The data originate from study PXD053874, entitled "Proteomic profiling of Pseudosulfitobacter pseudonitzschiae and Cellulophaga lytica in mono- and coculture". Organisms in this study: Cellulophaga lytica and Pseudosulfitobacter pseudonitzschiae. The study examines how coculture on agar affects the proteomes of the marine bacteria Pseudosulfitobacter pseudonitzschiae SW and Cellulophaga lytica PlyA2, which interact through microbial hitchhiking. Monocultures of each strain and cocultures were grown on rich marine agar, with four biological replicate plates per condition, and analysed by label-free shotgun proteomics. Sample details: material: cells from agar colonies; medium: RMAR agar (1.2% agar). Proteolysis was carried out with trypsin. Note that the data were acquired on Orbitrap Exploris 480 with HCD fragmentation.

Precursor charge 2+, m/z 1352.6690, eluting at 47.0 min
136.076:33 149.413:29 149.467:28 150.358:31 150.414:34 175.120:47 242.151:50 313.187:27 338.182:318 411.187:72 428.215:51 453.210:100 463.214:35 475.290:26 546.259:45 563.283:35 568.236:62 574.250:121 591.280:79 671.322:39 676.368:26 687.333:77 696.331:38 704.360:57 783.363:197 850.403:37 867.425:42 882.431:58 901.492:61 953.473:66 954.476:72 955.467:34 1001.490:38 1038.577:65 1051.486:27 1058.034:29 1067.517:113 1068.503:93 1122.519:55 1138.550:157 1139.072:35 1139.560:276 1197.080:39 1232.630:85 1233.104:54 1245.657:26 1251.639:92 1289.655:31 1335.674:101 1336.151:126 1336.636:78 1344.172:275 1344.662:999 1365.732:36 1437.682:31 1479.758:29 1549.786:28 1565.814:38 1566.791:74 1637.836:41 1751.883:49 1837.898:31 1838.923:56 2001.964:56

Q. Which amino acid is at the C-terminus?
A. Residue: arginine (R).

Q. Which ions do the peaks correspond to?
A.
- 338.182: y2
- 1344.172: prec-NH3++
- 783.363: y6
- 1138.550: y10
- 574.250: b5-NH3
- 1067.517: y9
- 453.210: y3
- 1068.503: b9
- 1251.639: y11
- 591.280: b5
- 687.333: b6-NH3
- 1566.791: b14
- 954.476: y8 isotope
- 411.187: b4-NH3
- 953.473: y8
- 568.236: y4
- 882.431: y7
- 704.360: b6
- 1122.519: b10-NH3
- 428.215: b4
- 242.151: b2
- 1751.883: b16
- 175.120: y1
- 867.425: b7
- 1637.836: b15
- 696.331: y5
- 1565.814: y14
- 850.403: b7-NH3
- 563.283: a5
- 1139.072: y20++
- 136.076: Y immonium
- 1837.898: y17
- 313.187: b3
- 1051.486: b9-NH3
- 676.368: a6

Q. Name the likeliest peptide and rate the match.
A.
- QLADYLYSNASNLLANAVSKDDYR	very high, 99%

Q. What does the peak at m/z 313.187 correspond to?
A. m/z 313.187 is identified as b3, representing the first 3 residues (QLA), charge 1+.

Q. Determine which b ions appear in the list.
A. b2, b3, b4, b5, b6, b7, b9, b14, b15 and b16.